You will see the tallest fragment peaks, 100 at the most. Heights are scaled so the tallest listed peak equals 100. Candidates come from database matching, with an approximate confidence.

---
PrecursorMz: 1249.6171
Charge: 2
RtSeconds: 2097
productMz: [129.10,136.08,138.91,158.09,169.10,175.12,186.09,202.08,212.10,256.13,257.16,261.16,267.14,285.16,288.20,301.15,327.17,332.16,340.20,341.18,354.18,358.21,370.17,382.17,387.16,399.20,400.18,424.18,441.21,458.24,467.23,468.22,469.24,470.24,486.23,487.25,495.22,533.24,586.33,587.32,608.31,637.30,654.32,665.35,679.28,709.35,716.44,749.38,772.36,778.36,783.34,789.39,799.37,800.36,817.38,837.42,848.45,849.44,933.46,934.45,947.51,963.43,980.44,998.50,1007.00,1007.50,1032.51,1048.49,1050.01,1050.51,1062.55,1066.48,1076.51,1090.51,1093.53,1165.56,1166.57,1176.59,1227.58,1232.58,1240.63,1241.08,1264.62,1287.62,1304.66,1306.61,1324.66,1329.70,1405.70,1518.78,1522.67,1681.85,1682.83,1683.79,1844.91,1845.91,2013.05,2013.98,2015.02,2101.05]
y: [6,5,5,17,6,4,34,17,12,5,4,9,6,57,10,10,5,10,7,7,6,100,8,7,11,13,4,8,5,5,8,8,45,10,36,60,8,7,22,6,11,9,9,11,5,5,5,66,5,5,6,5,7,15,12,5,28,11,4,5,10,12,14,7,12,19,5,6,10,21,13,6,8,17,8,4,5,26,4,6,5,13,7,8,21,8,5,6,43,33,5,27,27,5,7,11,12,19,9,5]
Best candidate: NAVNSPAYYLTQNDVVYVEPNK
Confidence in the match: 0.99
Modified residues: none
Calculated mass: 2497.2125 Da
Precursor error: +2.9 ppm
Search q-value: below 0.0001
From protein: Polysaccharide export protein (Celly_2643, F0R9W5)
Protein positions: 203-224
Organism: Cellulophaga lytica
Precursor neutral mass: 2497.220 Da
Order taken from the database: N1-A2, P6-A7, N21-K22
Ion assignments: y2 +NK = 261.16, y3 +P = 358.21, y4 +E = 487.25, y5 +V = 586.33, y6 +Y = 749.38, y7 +V = 848.45, y8 +V = 947.51, y9 +D = 1062.55, y10 +N = 1176.59, y11 +Q = 1304.66, y12 +T = 1405.70, y13 +L = 1518.78, y14 +Y = 1681.85, y15 +Y = 1844.91, y17^2 +PA = 1007.00, y18^2 +S = 1050.51, b2 +NA = 186.09, b3 +V = 285.16, b4 +N = 399.20, b5 +S = 486.23, b7 +PA = 654.32, b8 +Y = 817.38, b9 +Y = 980.44, b10 +L = 1093.53, y1-H2O = 129.10, y3-H2O = 340.20, y3-NH3 = 341.18, y4-H2O = 469.24, y11-NH3 = 1287.62, y17-NH3^2 = 998.50, b3-H2O = 267.14, b4-NH3 = 382.17, b5-H2O = 468.22, b7-NH3 = 637.30, b8-H2O = 799.37, b8-NH3 = 800.36, b9-NH3 = 963.43, b10-NH3 = 1076.51, a2 = 158.09, a3 = 257.16, a5 = 458.24, a8 = 789.39, PA internal = 169.10, NS internal = 202.08, PN internal = 212.10, SPA internal = 256.13, VNS internal = 301.15, PAY internal = 332.16, NSPA internal = 370.17, PAYY internal = 495.22, PAYYL internal = 608.31, PAYYLT internal = 709.35, imm(Y) = 136.08, y17^2+i = 1007.50, y15+i = 1845.91

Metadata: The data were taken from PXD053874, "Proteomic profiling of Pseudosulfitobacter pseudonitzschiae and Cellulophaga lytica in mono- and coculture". The study covers Cellulophaga lytica and Pseudosulfitobacter pseudonitzschiae. Proteolysis was carried out with trypsin. Fragmentation by HCD; spectra measured on Orbitrap Exploris 480.